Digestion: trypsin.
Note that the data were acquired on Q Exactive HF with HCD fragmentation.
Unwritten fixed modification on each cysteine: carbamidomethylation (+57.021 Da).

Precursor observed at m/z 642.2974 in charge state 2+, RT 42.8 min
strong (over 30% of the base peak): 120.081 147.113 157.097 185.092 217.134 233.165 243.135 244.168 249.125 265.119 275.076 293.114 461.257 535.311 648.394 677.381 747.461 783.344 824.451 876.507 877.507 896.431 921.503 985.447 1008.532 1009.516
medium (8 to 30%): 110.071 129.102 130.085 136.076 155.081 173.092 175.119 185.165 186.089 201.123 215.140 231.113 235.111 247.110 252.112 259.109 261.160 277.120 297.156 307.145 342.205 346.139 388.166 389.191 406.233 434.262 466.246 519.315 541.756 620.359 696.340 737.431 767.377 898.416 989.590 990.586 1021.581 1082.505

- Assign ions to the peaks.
  175.119 = y1 +R, 466.246 = y4 +FSG, 783.344 = y7 +GME, 896.431 = y8 +L, 1009.516 = y9 +L, 388.166 = b3 +NCL, 120.081 = imm F

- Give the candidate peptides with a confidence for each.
  NCLLGMEFSGR [0.99]